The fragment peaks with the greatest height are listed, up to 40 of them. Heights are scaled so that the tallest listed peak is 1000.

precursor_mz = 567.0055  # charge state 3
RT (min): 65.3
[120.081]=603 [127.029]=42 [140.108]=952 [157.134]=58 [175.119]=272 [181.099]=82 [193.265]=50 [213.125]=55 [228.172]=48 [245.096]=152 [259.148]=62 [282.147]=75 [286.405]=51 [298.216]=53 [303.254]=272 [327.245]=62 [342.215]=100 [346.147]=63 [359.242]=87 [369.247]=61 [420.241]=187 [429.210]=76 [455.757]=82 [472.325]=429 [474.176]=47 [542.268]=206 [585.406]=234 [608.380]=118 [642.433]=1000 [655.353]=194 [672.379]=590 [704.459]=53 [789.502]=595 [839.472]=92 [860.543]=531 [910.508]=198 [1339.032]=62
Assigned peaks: 175.119 = y1 | 359.242 = y2 | 472.325 = y3 | 585.406 = y4 | 642.433 = y5 | 789.502 = y6 | 860.543 = y7 | 245.096 = b2 | 346.147 = b3 | 542.268 = b5 | 655.353 = b6 | 839.472 = b7 | 420.241 = b7^2 | 910.508 = b8 | 455.757 = b8^2 | 342.215 = y2-17 | 181.099 = b2-64 | 282.147 = b3-64 | 298.216 = int IK[+56.0262] | 120.081 = immonium F
Sequence: M[+15.9949]PTPVIK[+56.0262]AFGILK[+56.0262]R, strong, 90%
PTMs: oxidation on M1, propionylation on K7 and propionylation on K13 | Elemental formula: C80H135N19O19S | Calculated mass: 1697.9902 Da | Intensity explained: 66% | Bonds covered: 11 of 13 | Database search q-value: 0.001 | Protein's organism: Homo sapiens | Measured neutral mass: 1697.995 Da

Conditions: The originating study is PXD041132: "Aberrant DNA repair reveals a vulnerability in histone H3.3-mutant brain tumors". Sample: Homo sapiens. Recorded for this sample: strain: U2OS; material: cells (histone gel bands from total extract). The proteins underwent trypsin digestion. These are HCD spectra acquired on Q Exactive HF.